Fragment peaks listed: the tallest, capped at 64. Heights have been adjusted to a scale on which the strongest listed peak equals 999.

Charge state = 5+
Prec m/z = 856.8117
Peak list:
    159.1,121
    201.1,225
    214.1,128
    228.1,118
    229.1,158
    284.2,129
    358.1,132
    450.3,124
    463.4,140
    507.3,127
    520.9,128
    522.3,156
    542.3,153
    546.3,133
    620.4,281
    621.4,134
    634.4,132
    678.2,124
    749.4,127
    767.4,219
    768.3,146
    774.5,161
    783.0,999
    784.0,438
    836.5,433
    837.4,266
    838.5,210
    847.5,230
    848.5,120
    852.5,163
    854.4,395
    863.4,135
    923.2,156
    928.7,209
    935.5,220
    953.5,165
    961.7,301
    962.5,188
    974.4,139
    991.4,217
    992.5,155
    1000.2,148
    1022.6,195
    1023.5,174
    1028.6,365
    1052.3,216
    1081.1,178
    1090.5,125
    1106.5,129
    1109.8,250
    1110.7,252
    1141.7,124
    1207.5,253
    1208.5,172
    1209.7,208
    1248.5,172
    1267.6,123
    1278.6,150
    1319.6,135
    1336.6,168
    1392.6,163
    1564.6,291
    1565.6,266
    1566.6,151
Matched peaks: 284.2: y2 +EK(+8.01), 542.3: y4 +EE, 678.2: y5 +K(+8.01), 863.4: y7 +NA, 991.4: y8 +Q, 1106.5: y9 +D, 1207.5: y10 +T, 1336.6: y11 +E, 1564.6: y13 +PM, 783.0: y13++, 847.5: y14++ +E, 1141.7: y19++, 1209.7: y20++ +K(+8.01), 961.7: y24+++, 1028.6: y26+++ +SL, 1081.1: y28+++ +SA, 214.1: b2 +VN, 450.3: b4 +VH, 507.3: b5 +G, 620.4: b6 +I, 767.4: b7 +F, 854.4: b8 +S, 953.5: b9 +V, 520.9: b10++ +S, 1000.2: b19++, 974.4: y8-NH3, 836.5: b8-H2O, 935.5: b9-H2O, 1267.6: b13-H2O, 749.4: y6 or b15++, 621.4: b6 isotope, 837.4: b8-H2O isotope, 992.5: y8 isotope, 1208.5: y10 isotope, 1565.6: y13 isotope
Potential peptides:
- VNVHGIFSVSSASLVEVHK(+8.01)SEENEEPMETDQNAK(+8.01)EEEK(+8.01)	secure, 99%
Elemental formula: C161[13C]18H283N43[15N]6O69S
Error: -1.6 ppm
From protein: Heat shock 70 kDa protein 4 (HSPA4, P34932)
Observed mass: 4279.022 Da
Order taken from the database: V1-N2, V3-H4, S11-A12, S13-L14, V15-H18, S20-E24, P26-M27, N32-A33, E37-K38

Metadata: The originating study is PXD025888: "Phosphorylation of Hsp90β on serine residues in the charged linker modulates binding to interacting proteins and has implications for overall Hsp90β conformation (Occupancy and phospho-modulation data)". Origin (species): Homo sapiens. The spectra were recorded on Orbitrap Fusion. The fragment scans are low resolution (about ±0.5 m/z).